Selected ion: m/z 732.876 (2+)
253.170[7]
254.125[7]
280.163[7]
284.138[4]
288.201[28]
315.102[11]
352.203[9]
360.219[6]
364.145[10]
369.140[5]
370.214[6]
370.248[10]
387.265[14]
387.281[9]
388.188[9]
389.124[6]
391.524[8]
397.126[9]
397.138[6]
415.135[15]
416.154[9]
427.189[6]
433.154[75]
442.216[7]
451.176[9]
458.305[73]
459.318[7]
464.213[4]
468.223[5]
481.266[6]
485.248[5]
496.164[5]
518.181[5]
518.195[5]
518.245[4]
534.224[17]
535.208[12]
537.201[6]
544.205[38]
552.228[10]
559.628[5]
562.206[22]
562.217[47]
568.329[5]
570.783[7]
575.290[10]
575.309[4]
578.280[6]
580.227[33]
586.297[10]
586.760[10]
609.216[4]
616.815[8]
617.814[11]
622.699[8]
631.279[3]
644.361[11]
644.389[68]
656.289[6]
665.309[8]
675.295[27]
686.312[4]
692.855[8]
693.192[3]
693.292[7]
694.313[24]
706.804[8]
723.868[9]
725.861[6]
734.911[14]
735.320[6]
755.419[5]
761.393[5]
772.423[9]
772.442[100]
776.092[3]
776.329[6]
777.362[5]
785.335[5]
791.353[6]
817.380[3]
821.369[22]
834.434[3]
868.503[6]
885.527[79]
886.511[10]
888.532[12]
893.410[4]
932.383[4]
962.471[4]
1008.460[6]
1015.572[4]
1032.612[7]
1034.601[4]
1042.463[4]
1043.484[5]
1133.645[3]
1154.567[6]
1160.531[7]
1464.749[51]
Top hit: ESDTFLQWAVIR [confident, 99%]
Modified residues: none
Molecular formula: C67H101N17O20
Monoisotopic mass: 1463.7409 Da
Matched intensity: 53%
Species: Akkermansia muciniphila
Precursor neutral mass: 1463.737 Da
Order taken from the database: E1-D3, I11-R12
Peak labels:
288.20,y2
370.25,y3-NH3
387.27,y3
433.15,b4
458.31,y4
485.25,int. QWAV
552.23,a5
562.22,b5-H2O
580.23,b5
644.39,y5
675.30,b6-H2O
723.87,prec-H2O(2+)
755.42,y6-NH3
772.44,y6
821.37,b7
868.50,y7-NH3
885.53,y7
1015.57,y8-NH3
1032.61,y8
1133.65,y9
1160.53,b10-NH3
1464.75,prec

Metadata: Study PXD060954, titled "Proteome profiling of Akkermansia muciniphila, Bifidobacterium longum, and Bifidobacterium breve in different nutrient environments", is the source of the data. Taxonomy: Akkermansia muciniphila ATCC BAA-835. Sample conditions: strain: ATCC BAA-835; treatment: monoculture; medium: BHI base medium; material: cell pellet; time: 24 h. Protease used: trypsin. Mass spectrometer: timsTOF Pro.